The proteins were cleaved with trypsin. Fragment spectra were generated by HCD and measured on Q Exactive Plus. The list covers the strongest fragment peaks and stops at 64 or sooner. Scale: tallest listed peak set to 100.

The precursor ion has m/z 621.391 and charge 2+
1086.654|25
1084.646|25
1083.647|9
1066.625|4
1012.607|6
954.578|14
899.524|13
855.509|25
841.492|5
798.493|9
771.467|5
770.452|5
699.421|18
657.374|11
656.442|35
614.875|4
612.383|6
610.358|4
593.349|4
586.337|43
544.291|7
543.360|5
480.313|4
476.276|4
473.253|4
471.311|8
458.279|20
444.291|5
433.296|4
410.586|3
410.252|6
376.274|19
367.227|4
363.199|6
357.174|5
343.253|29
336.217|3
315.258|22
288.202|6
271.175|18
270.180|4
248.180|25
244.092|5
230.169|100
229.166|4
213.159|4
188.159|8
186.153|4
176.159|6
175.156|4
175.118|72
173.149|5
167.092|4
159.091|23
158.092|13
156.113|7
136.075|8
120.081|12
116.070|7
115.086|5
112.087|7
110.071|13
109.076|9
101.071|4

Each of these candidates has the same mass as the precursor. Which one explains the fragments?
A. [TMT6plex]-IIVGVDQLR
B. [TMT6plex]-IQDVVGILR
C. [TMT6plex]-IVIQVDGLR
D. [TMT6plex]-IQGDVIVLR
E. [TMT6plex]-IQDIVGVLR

Best fit: E

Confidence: 0.99
Assigned peaks: imm(Q) = 101.07, imm(R-NH3) = 112.09, y1-NH3 = 158.09, y1 = 175.12, int. IV = 213.16, intact tag = 230.17, int. QD = 244.09, int. IVG = 270.18, y2-NH3 = 271.18, y2 = 288.20, a1 = 315.26, b1 = 343.25, int. QDI = 357.17, y4 = 444.29, b2 = 471.31, y5 = 543.36, b3 = 586.34, p-H2O++ = 612.38, y6 = 656.44, b4 = 699.42, y7 = 771.47, b5 = 798.49, b6 = 855.51, y8 = 899.52, b7 = 954.58